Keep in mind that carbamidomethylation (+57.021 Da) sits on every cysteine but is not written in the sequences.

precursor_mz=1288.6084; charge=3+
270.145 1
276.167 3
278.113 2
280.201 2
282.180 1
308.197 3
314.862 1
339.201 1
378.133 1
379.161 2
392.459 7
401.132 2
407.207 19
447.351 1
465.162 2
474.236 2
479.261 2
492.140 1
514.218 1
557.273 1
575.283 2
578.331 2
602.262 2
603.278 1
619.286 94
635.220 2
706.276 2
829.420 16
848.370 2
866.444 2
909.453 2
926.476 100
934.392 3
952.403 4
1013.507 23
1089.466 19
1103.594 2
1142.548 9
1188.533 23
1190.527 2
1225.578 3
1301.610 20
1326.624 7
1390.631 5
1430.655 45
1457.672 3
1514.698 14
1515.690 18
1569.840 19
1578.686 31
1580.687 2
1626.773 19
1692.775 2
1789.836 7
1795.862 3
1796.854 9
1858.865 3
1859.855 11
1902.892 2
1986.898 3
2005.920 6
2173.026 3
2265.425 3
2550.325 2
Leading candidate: DTDCITFVHVIEPVYNTPAIGMTM(+15.99)ESPPIPDMTR
Certainty: 98%
Modifications: oxidation on M24
Precursor mass error: +2.8 ppm
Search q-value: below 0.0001
Species: Schistosoma mansoni
Observed mass: 3862.803 Da
Fragment annotation: TPA internal 270.145, y2 276.167, YN internal 278.113, PAI internal 282.180, PPI internal 308.197, PAIG internal 339.201, TM(+15.99)E internal 378.133, YNT internal 379.161, y3 407.207, TM(+15.99)ES internal 465.162, PVYN internal 474.236, HVIE internal 479.261, b4 492.140, PVYNT internal 575.283, y5-NH3 602.262, y5 619.286, b6 706.276, y7 829.420, y8-NH3 909.453, y8 926.476, b8-H2O 934.392, b8 952.403, y9 1013.507, b9 1089.466, y10 1142.548, b10 1188.533, y11-CH4SO 1225.578, b11 1301.610, y12 1390.631, b12 1430.655, y13-CH4SO 1457.672, y14-CH4SO 1514.698, y14-CH4SO M+1 1515.690, y14 1578.686, b14 1626.773, b15 1789.836, y17-CH4SO 1795.862, y17 1859.855, b17-H2O 1986.898, b19 2173.026

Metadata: Sample: Schistosoma mansoni. The sample: material: esophageal fragment; time: adult, 45 days after mouse infection. The protease here was trypsin.